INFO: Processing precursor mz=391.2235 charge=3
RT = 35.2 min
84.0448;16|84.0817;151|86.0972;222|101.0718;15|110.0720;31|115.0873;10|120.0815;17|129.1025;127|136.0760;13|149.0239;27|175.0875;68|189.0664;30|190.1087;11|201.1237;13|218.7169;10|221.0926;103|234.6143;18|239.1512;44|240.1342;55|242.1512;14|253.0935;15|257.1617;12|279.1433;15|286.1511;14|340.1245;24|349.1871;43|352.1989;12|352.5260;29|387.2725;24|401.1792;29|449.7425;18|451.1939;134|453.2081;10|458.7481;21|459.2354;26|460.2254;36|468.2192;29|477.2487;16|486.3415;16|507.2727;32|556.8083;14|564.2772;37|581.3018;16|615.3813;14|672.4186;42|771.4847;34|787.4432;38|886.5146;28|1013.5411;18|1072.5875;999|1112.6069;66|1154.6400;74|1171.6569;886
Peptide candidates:
- REDREVLRV [90%]
PTMs: none; Calculated monoisotopic mass: 1170.6469 Da; Precursor error: +1.5 ppm
Peak assignments: y3 (387.2725), y4 (486.3415), y5 (615.3813), y6 (771.4847), y7 (886.5146), b2 (286.1511), b3 (401.1792), b4 2+ (279.1433), b7 2+ (449.7425), y2-NH3 (257.1617), prec (1171.6569), E-H2O immonium (84.0448), L/I immonium (86.0972)

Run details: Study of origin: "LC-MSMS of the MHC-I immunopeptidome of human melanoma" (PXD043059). Taxonomy: Homo sapiens. The sample: extract: MHC class I immunoprecipitated peptides. Protease: none. The instrument used was orbitrap.